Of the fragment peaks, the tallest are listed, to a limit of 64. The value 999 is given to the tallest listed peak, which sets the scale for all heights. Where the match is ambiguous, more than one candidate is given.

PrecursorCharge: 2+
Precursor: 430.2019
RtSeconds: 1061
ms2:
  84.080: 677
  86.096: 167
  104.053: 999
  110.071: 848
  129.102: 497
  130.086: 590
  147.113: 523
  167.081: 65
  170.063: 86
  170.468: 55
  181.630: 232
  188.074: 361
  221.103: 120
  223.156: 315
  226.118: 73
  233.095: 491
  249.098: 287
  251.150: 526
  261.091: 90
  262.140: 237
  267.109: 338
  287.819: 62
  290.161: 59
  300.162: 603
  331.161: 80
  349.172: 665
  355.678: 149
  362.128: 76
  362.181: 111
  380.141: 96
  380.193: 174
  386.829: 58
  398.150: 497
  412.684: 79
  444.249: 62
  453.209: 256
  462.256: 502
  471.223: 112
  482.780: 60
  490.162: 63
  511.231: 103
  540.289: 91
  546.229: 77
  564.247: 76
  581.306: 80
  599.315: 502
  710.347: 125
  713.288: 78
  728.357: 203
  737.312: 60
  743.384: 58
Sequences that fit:
#1 MEHLSDK (confidence 99%)
PTMs: none
Theoretical neutral mass: 858.3906 Da
Error: -1.5 ppm
Matched intensity: 85%
Bond coverage: 6 of 6
Peptide ends: one end was not made by the enzyme
Peaks accounted for: 84.080 imm(K-NH3) | 86.096 imm(L/I) | 104.053 imm(M) | 110.071 imm(H) | 129.102 y1-H2O | 130.086 y1-NH3 | 147.113 y1 | 223.156 internal HL-CO | 233.095 a2 | 249.098 internal EH-H2O | 251.150 internal HL | 261.091 b2 | 262.140 y2 | 267.109 internal EH | 300.162 y5^2 | 331.161 y3-H2O | 349.172 y3 | 355.678 y6-H2O^2 | 362.181 internal EHL-H2O | 380.141 b3-H2O | 380.193 internal EHL | 398.150 b3 | 444.249 y4-H2O | 453.209 internal HLSD | 462.256 y4 | 511.231 b4 | 581.306 y5-H2O | 599.315 y5 | 710.347 y6-H2O | 713.288 b6 | 728.357 y6

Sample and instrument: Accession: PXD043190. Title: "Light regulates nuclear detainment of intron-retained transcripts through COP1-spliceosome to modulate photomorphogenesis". The sample was prepared from Arabidopsis thaliana. Recorded for this sample: genotype: DCS2 overexpression (YFP tag); treatment: immunoprecipitation bait DCS2 (YFP tag). The proteins underwent trypsin digestion. The fragmentation method was HCD, and the measurements were made on Orbitrap Fusion.